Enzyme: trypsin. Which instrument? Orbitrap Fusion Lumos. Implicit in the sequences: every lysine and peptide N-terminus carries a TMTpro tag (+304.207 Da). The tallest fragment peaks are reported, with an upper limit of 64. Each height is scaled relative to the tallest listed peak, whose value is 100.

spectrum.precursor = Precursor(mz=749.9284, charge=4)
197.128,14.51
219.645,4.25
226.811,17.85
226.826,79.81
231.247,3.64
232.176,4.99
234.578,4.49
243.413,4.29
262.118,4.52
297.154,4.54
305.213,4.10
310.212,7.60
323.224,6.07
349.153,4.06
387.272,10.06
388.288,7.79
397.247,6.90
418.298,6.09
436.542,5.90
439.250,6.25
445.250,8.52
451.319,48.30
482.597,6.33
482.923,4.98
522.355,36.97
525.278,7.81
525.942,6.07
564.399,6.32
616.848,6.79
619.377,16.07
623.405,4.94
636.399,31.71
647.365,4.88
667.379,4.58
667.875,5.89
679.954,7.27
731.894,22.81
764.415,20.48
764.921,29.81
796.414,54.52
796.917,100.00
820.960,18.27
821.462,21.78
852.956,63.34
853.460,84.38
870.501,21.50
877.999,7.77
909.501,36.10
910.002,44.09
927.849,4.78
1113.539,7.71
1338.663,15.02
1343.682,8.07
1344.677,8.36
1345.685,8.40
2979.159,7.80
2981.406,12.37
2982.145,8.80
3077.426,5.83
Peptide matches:
* KM[Oxidation]FSNTEELLPVISFNAK - 0.99
Molecular formula: C118[13C]21H225N25[15N]6O38S
Calculated monoisotopic mass: 2995.6874 Da
Intensity explained: 60%
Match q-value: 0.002
Observed mass: 2995.684 Da
Stretches of unproven order: K1-N5, P11-I13, S14-F15
Identified fragments:
197.128 int. PV
262.118 int. FN
305.213 tag ion
310.212 int. LPV
397.247 int. PVIS
451.319 y1+
522.355 y2+
616.848 b5++
619.377 y3-NH3+
636.399 y3+
667.379 b6++
667.875 b6++ M+1
731.894 b7++
796.414 b8++
796.917 b8++ M+1
852.956 b9++
853.460 b9++ M+1
870.501 y5+
909.501 b10++
910.002 b10++ M+1